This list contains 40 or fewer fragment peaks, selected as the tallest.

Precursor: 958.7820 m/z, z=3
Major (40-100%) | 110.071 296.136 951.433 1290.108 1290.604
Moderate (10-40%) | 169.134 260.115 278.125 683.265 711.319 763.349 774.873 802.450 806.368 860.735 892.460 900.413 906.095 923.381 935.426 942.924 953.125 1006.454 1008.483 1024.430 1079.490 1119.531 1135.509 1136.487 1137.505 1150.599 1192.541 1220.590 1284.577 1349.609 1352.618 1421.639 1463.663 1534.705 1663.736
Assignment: ASHPVLAQC(cam)DVFQHFLTC(cam)PSSTDEK (0.90)
Mods: carbamidomethylation on C9 and carbamidomethylation on C18
Calculated monoisotopic mass: 2873.3113 Da
Mass error: +4.5 ppm
Matched intensity: 50%
Cleavages seen: 10 of 24
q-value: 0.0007
Source protein: Sorting nexin-18 (Snx18, Q91ZR2)
Location: 354-378
Protein's organism: Mus musculus
Specificity: one end was not made by the enzyme
Order not fixed by the main ion series: A1-S2, P4-L6, A7-D10, V11-Q13, P19-K25
Peak labels: imm(H) (110.071); b3-H2O (278.125); b3 (296.136); y12 2+ (711.319); y7 (763.349); y23 3+ (906.095); y8 (923.381); y9 (1024.430); b10 (1079.490); y19 2+ (1135.509); y10 (1137.505); y11 (1284.577); y22 2+ (1290.108); y22 2+ isotope (1290.604); y23-H2O 2+ (1349.609); y12 (1421.639)

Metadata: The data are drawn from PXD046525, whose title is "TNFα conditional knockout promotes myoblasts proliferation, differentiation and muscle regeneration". Species of origin: Mus musculus. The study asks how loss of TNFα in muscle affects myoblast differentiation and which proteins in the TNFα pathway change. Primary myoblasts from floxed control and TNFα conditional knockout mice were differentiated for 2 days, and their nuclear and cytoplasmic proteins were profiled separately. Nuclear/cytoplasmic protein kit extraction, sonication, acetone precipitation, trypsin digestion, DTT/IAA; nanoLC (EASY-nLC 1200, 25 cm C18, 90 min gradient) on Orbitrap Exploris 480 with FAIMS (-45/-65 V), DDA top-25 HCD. Digestion: trypsin. Fragment spectra were generated by HCD and measured on Orbitrap Exploris 480.